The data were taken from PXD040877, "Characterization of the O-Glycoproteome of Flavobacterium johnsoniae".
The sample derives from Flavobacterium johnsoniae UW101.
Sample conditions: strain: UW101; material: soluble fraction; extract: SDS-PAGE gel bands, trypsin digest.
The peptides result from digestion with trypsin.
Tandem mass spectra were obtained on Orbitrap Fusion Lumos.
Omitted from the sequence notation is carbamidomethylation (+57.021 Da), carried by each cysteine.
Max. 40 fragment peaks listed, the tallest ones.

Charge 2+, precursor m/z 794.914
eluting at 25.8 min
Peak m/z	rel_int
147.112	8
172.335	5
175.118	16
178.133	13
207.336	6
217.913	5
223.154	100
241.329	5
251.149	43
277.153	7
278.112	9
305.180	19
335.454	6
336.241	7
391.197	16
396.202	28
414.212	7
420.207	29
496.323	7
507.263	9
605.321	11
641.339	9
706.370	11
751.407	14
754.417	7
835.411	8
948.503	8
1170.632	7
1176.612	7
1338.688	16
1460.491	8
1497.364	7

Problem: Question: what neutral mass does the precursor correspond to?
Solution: A neutral mass of 1587.813 Da follows from (m/z − 1.00728) × 2.

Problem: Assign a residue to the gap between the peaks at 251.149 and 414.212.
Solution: Taking the difference yields 163.063, in agreement with tyrosine (Y), residue mass 163.063.

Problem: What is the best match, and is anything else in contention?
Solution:
#1 HIYNLIETGKN[+0.9840]GTK | near certain, 99%

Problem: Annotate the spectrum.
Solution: y1 +K 147.112 | y3 +GT 305.180 | y4 +N[+0.9840] 420.207 | y6 +GK 605.321 | y7 +T 706.370 | y8 +E 835.411 | y9 +I 948.503 | y12 +YNL 1338.688 | b2 +HI 251.149 | b3 +Y 414.212 | b5 +NL 641.339 | b6 +I 754.417 | b3-H2O 396.202 | a2 223.154 | IY internal 277.153 | YN internal 278.112 | IYN internal 391.197

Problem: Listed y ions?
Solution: y1, y3, y4, y6, y7, y8, y9 and y12.

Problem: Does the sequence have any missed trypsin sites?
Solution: 1 missed, following K10.